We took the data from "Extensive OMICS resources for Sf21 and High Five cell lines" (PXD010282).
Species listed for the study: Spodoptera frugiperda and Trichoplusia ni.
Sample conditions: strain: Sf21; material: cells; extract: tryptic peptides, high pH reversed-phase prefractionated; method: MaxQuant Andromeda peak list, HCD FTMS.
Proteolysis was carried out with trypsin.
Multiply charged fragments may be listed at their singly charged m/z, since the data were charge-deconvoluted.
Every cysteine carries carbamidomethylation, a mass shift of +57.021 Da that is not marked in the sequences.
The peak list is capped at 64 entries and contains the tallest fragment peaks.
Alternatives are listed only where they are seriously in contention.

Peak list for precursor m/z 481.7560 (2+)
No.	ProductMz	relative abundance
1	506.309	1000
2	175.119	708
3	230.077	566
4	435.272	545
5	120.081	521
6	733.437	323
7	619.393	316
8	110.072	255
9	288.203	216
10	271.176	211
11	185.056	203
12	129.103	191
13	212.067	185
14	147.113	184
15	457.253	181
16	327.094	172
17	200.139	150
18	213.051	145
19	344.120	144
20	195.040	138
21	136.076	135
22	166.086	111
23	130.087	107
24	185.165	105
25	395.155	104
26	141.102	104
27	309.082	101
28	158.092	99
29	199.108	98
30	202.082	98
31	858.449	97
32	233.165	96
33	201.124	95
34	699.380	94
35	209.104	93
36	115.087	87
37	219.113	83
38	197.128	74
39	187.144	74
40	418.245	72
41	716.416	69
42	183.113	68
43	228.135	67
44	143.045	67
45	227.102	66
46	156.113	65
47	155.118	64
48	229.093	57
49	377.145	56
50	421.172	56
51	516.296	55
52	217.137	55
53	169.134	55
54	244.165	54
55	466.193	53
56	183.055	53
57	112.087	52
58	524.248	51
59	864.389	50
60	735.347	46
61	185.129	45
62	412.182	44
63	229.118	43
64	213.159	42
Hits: {"DNNLAFLR": 0.99}
Precursor error: -0.7 ppm | Bonds covered: 6 of 7 | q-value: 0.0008 | Neutral mass: 961.497 Da
Assigned peaks: 506.309 y4+, 175.119 y1+, 230.077 b2+, 435.272 y3+, 120.081 F immonium, 733.437 y6+, 619.393 y5+, 288.203 y2+, 271.176 y2-NH3+, 212.067 b2-H2O+, 327.094 b3-NH3+, 200.139 internal NL-CO, 213.051 b2-NH3+, 344.120 b3+, 158.092 y1-NH3+, 202.082 a2+, 219.113 internal AF, 418.245 y3-NH3+, 716.416 y6-NH3+, 228.135 internal NL, 229.093 internal NN, 112.087 R-NH3 immonium, 185.129 internal LA